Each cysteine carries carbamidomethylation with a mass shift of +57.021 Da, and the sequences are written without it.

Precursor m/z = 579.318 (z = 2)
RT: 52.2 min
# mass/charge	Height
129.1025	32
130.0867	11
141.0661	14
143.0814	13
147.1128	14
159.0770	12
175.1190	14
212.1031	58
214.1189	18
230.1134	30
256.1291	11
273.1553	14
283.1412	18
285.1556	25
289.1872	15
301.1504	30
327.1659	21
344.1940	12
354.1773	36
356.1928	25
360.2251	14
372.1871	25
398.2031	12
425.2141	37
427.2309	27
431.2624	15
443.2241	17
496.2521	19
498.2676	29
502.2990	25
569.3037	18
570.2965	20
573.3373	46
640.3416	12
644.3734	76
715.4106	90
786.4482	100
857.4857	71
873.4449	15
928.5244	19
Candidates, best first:
1) GTAAAAAAAAAAAAK (0.99)
Mods: none | Chemical formula: C48H84N16O17 | Calculated mass: 1156.6200 Da | Explained intensity: 82% | Bond coverage: 12 of 14 | Residues the ladder does not order: G1-T2
What each peak is:
ion	m/z
y1-H2O	129.10
y1-NH3	130.09
b2-H2O	141.07
int. AA	143.08
y1	147.11
b2	159.08
b3-H2O	212.10
int. AAA	214.12
b3	230.11
a4	273.16
b4-H2O	283.14
int. AAAA	285.16
y3	289.19
b4	301.15
a5	344.19
b5-H2O	354.18
y4	360.23
b5	372.19
b6-H2O	425.21
y5	431.26
b6	443.22
b7-H2O	496.25
y6	502.30
y7	573.34
y8	644.37
y9	715.41
y10	786.45
y11	857.49
y12	928.52

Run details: Sample from Homo sapiens. Experimental condition: material: cultured breast cancer cells. Fragment ions were generated by HCD.